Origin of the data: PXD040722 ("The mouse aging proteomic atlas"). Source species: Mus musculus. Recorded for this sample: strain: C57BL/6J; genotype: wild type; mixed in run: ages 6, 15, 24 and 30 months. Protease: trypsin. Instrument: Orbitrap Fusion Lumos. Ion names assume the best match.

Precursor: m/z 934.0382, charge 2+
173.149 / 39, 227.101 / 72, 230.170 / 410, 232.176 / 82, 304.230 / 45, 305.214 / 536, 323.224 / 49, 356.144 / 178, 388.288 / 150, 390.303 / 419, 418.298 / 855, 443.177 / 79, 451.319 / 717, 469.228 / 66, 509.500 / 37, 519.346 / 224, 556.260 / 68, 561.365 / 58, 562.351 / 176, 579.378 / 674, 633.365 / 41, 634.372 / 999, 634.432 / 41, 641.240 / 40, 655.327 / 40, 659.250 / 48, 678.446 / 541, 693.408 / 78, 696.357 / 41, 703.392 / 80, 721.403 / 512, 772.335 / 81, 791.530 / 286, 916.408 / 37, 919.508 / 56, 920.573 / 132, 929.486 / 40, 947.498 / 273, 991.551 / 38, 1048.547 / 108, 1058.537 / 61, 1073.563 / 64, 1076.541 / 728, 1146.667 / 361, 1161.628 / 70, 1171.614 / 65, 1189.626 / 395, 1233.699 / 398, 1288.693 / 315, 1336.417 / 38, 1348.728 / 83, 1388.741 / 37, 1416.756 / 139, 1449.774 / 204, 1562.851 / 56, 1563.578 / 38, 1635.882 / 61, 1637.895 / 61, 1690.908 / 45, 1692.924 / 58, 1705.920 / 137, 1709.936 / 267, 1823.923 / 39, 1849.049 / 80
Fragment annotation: 634.372 is b3, 418.298 is b1, 1076.541 is b7, 451.319 is y1, 579.378 is y2, 678.446 is y3, 305.214 is tag ion, 721.403 is b4, 390.303 is a1, 1233.699 is y8, 1189.626 is b8, 1146.667 is y7, 1288.693 is b9, 791.530 is y4, 947.498 is b6, 519.346 is b2, 1449.774 is y10, 356.144 is PEE internal, 562.351 is y2-NH3, 1416.756 is b10, 920.573 is y5, 1048.547 is a7, 1348.728 is y9, 703.392 is b4-H2O, 443.177 is SPEE internal, 693.408 is a4, 227.101 is PE internal, 1161.628 is a8, 469.228 is PEEI internal, 1171.614 is b8-H2O, 1058.537 is b7-H2O, 561.365 is y2-H2O, 919.508 is a6, 696.357 is PEEIVQ internal, 929.486 is b6-H2O
Assignment: (tmtpro)-ITDSPEEIVQK(tmtpro) - 99%
PTMs: a TMTpro tag on the N-terminus and a TMTpro tag on K11
Theoretical neutral mass: 1866.0595 Da
Mass error: +1.2 ppm
Matched intensity: 82%
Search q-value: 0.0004
Source protein: Tryptophan--tRNA ligase, mitochondrial (Wars2, Q9CYK1)
Residues: 240-250
Species: Mus musculus
Neutral mass: 1866.062 Da